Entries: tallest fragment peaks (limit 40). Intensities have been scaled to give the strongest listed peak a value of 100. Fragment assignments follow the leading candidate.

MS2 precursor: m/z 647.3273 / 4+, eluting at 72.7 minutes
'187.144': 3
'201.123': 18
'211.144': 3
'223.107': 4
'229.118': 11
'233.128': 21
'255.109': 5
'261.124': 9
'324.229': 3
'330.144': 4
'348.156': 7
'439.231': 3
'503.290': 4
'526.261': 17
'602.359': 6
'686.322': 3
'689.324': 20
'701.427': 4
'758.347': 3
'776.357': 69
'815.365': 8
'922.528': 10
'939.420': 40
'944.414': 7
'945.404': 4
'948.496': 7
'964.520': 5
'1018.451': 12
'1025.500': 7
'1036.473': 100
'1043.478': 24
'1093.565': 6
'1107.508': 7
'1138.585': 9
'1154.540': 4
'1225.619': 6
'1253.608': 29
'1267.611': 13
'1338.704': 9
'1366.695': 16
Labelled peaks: 439.231 y3 +TYR, 526.261 y4 +S, 689.324 y5 +Y, 776.357 y6 +S, 939.420 y7 +Y, 1036.473 y8 +P, 1107.508 y9 +A, 229.118 b2 +VE, 944.414 b8, 1043.478 b9 +V, 1253.608 b11 +PL, 1366.695 b12 +L, 758.347 y6-18, 201.123 a2, 1225.619 a11, 1338.704 a12, 211.144 PL internal, 233.128 PY-28 internal, 261.124 PY internal, 324.229 PLL internal, 330.144 PYS-18 internal, 348.156 PYS internal
Leading candidate: VEEGQTYHVPLLLAPYSYSTYR - 99%
Modifications: none; Theoretical neutral mass: 2585.2802 Da; Intensity explained: 79%; Bond coverage: 12 of 21; From protein: 5-hydroxyisourate hydrolase (SMACR_04493, A0A8S9A055); Taxon: Sordaria macrospora

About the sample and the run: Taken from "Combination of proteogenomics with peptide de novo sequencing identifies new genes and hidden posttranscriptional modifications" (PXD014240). Source species: Sordaria macrospora. Sample conditions: strain: R19027 (wild type); genotype: wild type; genome: PRJNA391581; material: mycelium; time: 7 days; medium: BMM liquid medium; method: trypsin digestion, pH 8. Digestion of the proteins employed trypsin.